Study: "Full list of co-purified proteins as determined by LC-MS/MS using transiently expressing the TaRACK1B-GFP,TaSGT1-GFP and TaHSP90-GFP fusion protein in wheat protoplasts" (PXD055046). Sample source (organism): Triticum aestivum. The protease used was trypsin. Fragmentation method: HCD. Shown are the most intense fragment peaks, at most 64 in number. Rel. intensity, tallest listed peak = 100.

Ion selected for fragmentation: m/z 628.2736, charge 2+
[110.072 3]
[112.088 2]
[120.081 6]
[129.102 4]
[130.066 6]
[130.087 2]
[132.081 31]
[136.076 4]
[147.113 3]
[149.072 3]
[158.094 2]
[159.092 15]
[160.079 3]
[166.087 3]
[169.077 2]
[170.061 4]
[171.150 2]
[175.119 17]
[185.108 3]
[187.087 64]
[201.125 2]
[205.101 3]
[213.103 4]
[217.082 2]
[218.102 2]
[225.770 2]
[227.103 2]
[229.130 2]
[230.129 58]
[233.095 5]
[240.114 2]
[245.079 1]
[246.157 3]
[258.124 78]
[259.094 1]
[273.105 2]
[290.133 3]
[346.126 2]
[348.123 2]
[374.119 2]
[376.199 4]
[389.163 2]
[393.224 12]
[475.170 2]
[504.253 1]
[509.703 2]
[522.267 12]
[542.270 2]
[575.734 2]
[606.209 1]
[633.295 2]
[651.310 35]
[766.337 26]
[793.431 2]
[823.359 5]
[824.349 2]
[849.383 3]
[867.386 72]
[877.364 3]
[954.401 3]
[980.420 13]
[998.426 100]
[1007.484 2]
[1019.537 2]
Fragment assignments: y1 at 175.12, y2 at 246.16, y3 at 393.22, y4 at 522.27, y5 at 651.31, y6 at 766.34, y7 at 867.39, y8 at 998.43, b2 at 258.12, b3 at 389.16, y1-NH3 at 158.09, y2-NH3 at 229.13, y3-NH3 at 376.20, y4-H2O at 504.25, y5-H2O at 633.30, y8-H2O at 980.42, b2-H2O at 240.11, a2 at 230.13, internal MT-CO at 205.10, internal TD at 217.08, internal MT at 233.10, internal DE at 245.08, internal EE at 259.09, internal TDE at 346.13, internal MTD at 348.12, internal DEE at 374.12, internal TDEE at 475.17, R-NH3 immonium at 112.09, F immonium at 120.08, W immonium at 159.09
Candidates, best first:
- AWMTDEEFAR (confidence 99%)
PTMs: none | Precursor error: -1.0 ppm | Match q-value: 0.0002 | Neutral mass: 1254.533 Da | Order taken from the database: A1-W2